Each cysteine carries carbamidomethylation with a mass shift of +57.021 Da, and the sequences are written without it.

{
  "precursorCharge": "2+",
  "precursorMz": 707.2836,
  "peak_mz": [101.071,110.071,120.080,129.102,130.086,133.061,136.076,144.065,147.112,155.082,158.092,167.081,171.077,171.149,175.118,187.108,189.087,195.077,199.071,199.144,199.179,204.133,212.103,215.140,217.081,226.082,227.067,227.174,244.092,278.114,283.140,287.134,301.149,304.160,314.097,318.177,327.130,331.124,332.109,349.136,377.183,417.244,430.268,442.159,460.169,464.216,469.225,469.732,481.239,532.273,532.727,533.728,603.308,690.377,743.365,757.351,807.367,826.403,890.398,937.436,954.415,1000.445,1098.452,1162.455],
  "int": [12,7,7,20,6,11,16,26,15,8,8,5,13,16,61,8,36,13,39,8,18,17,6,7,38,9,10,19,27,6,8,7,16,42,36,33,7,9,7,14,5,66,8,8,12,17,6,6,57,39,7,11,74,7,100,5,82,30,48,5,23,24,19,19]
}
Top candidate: DTDQM[Oxidation]GM[Oxidation]ADIER
Estimated confidence: 0.99
Also possible: -
Modifications: oxidation on M5 and oxidation on M7
Theoretical neutral mass: 1412.5548 Da
Matched intensity: 57%
Bonds covered: 9 of 11
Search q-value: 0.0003
Observed mass: 1412.553 Da
Order taken from the database: D1-T2, G6-M7
What each peak is: y(1) +R at 175.12, y(2) +E at 304.16, y(3) +I at 417.24, y(4) +D at 532.27, y(5) +A at 603.31, y(7) +GM[Oxidation] at 807.37, y(8) +M[Oxidation] at 954.42, b(2) +DT at 217.08, b(3) +D at 332.11, b(4) +Q at 460.17, y(1)-NH3 at 158.09, y(2)-NH3 at 287.13, y(7)-CH4SO at 743.37, y(8)-CH4SO at 890.40, y(9)-H2O^2+ at 532.73, b(2)-H2O at 199.07, b(3)-H2O at 314.10, b(4)-H2O at 442.16, a(2) at 189.09, int(DQ) at 244.09, Imm-Q at 101.07

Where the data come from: The protease used was trypsin. MS used: Q Exactive. Fragment m/z values are singly charged equivalents where a charge could be assigned, and as recorded otherwise.